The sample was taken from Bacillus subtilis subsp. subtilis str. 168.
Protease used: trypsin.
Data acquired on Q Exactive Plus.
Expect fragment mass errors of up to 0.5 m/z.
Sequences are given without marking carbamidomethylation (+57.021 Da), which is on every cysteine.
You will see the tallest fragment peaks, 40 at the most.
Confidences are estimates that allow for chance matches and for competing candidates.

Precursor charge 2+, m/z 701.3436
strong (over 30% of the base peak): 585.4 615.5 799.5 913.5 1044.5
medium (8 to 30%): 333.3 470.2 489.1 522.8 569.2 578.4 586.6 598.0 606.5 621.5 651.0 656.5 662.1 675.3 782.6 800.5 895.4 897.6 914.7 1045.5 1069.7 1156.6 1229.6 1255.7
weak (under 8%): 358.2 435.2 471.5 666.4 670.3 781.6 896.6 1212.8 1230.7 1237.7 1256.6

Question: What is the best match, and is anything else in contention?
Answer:
1) TAGQMNTIDHSVK - 0.99

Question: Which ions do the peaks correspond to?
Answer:
333.3  y3
358.2  b4
470.2  y4
489.1  b5
522.8  y9^2
585.4  y5
586.6  y5+i
606.5  y11-H2O^2
615.5  y11^2
651.0  y12^2
781.6  y7-H2O
799.5  y7
800.5  y7+i
913.5  y8
914.7  y8+i
1044.5  y9
1045.5  y9+i
1156.6  b11
1212.8  y11-NH3
1229.6  y11
1230.7  y11+i
1237.7  b12-H2O
1255.7  b12
1256.6  b12+i

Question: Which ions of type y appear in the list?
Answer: y3, y4, y5, y7, y8, y9, y11 and y12.